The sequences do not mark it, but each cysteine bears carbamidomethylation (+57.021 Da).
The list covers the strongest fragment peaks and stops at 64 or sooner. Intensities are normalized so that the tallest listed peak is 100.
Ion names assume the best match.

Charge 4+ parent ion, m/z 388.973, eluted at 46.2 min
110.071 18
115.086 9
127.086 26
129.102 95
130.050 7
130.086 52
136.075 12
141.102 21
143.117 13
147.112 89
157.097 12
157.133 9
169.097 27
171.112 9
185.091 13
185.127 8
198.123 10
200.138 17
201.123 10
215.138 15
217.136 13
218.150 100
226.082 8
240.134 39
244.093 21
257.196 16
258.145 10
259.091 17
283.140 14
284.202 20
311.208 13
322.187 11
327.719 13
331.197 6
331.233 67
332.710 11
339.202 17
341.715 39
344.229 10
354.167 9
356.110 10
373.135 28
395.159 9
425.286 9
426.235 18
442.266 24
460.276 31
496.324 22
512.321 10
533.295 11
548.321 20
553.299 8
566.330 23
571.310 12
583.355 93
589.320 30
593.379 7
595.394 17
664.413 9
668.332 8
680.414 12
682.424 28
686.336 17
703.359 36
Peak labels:
- 147.112: y1
- 218.150: y2
- 331.233: y3
- 460.276: y4
- 589.320: y5
- 703.359: y6
- 257.196: b2
- 129.102: b2^2
- 425.286: b4
- 496.324: b5
- 595.394: b6
- 682.424: b7
- 341.715: b7^2
- 322.187: b10^3
- 130.086: y1-NH3
- 200.138: y2-H2O
- 201.123: y2-NH3
- 442.266: y4-H2O
- 571.310: y5-H2O
- 686.336: y6-NH3
- 664.413: b7-H2O
- 332.710: b7-H2O^2
- 141.102: PA-CO internal
- 143.117: AV-CO internal
- 157.097: SP-CO internal
- 157.133: LA-CO internal
- 169.097: PA internal
- 171.112: AV internal
- 185.091: SP internal
- 185.127: LA internal
- 226.082: NE-H2O internal
- 240.134: PAA internal
- 244.093: NE internal
- 258.145: AVS internal
- 259.091: EE internal
- 283.140: PAN internal
- 339.202: PAAV internal
- 373.135: NEE internal
- 426.235: PAAVS internal
Best hit: KKPAAVSPANEELAK - 0.99
Calculated mass: 1551.8621 Da; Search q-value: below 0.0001; Neutral mass: 1551.863 Da

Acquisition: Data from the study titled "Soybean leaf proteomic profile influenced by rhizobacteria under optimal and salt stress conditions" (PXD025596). The sample comes from Glycine max. Soybean seeds were inoculated with the rhizobacteria Rhizobium sp. SL42, Hydrogenophaga sp. SL48, or both, with or without Bradyrhizobium japonicum, and grown under optimal or 150 mM NaCl conditions. Leaf proteomes were compared between inoculated and control plants to study growth promotion and salt stress responses. Conditions of this sample: material: leaf; setting: growth chamber, vermiculite; time: 28 days after planting. The protease here was trypsin. MS instrument: Q Exactive HF.